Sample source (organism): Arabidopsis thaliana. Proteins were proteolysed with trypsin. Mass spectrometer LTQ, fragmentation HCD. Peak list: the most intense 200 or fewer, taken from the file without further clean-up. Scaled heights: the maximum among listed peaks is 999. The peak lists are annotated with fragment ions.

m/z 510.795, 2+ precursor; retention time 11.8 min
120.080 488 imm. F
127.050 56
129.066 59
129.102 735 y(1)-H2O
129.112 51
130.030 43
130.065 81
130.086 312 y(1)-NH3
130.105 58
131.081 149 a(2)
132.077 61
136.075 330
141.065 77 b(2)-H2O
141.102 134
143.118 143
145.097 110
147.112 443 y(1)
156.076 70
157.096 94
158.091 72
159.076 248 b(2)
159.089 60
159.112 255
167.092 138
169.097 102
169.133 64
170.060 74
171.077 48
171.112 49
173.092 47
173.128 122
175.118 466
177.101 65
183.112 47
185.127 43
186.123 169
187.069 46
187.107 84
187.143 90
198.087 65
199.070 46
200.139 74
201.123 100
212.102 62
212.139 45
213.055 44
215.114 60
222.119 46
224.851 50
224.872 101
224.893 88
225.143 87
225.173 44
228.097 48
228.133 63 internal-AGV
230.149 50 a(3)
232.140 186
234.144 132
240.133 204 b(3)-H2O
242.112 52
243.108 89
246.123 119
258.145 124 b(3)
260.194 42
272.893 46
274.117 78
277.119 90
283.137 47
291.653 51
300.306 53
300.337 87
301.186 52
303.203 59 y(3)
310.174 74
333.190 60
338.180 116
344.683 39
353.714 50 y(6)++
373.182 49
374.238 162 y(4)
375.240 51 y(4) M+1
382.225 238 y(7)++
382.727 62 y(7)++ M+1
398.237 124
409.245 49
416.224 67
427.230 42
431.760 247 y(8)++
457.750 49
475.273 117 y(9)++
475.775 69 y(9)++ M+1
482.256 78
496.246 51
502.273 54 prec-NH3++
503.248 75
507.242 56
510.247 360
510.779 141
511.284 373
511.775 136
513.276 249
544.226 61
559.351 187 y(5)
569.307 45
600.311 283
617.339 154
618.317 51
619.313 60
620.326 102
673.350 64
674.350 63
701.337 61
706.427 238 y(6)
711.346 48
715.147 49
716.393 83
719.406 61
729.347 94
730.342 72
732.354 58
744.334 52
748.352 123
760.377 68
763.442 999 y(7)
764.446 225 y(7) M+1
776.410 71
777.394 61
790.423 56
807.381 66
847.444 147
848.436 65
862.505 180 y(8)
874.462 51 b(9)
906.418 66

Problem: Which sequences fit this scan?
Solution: ASVGFK(cam)AGVK - 0.90